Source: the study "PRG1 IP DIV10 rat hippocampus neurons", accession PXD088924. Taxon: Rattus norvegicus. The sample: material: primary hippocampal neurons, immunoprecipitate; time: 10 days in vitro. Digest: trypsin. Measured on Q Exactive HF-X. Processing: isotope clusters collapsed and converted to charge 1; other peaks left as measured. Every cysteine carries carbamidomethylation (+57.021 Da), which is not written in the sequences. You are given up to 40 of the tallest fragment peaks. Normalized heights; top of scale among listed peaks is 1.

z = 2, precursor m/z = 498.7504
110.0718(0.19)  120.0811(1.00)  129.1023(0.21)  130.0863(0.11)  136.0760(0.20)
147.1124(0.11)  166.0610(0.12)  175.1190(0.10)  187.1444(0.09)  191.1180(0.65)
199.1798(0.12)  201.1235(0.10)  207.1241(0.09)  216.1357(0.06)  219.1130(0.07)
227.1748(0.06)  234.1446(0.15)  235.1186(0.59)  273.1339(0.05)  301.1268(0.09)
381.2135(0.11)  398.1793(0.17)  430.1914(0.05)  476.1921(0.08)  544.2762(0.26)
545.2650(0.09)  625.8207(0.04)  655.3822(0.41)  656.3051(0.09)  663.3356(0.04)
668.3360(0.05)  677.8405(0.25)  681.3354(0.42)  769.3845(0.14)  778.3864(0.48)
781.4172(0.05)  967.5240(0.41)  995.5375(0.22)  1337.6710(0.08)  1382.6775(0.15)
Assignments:
y1: 147.1124
y2: 234.1446
y3: 381.2135
y4: 544.2762
y5: 681.3354
y6: 778.3864
b2: 219.1130
y1-H2O: 129.1023
y1-NH3: 130.0863
y2-H2O: 216.1357
a2: 191.1180
PH-CO internal: 207.1241
PH internal: 235.1186
HY-CO internal: 273.1339
HY internal: 301.1268
PHY internal: 398.1793
immonium H: 110.0718
immonium F: 120.0811
immonium Y: 136.0760
Best candidate: AFPHYFSK (0.99)
Theoretical neutral mass: 995.4865 Da; Error: -0.3 ppm; Explained intensity: 65%; Backbone bonds with an ion: 6 of 7; Protein's organism: Rattus norvegicus; Measured neutral mass: 995.486 Da